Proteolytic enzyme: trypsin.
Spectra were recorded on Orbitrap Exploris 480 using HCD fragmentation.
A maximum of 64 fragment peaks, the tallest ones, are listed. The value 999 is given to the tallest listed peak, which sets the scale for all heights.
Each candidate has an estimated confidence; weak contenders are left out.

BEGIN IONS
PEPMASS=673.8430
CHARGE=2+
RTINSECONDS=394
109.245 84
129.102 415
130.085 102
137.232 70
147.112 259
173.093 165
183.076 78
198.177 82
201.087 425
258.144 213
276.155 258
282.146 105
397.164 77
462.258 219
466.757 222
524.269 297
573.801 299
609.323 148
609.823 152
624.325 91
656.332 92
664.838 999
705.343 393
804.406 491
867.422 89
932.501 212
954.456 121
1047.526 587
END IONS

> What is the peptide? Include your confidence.
EAVDKVNESVEK
Chance of being right: 99%
Other contenders: none in contention

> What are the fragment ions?
* 129.102 = y1-H2O
* 130.085 = y1-NH3
* 147.112 = y1
* 173.093 = a2
* 183.076 = b2-H2O
* 201.087 = b2
* 258.144 = y2-H2O
* 276.155 = y2
* 282.146 = b3-H2O
* 462.258 = y4
* 466.757 = y8^2
* 524.269 = y9^2
* 573.801 = y10^2
* 609.323 = y11^2
* 609.823 = y11^2 M+1
* 624.325 = b6-H2O
* 664.838 = parent-H2O^2
* 705.343 = y6
* 804.406 = y7
* 867.422 = b8-H2O
* 932.501 = y8
* 954.456 = b9-H2O
* 1047.526 = y9

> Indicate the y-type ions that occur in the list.
y1, y2, y4, y6, y7, y8, y9, y10 and y11.

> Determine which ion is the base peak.
What appears at m/z 664.838 is parent-H2O^2, namely the whole peptide after loss of water.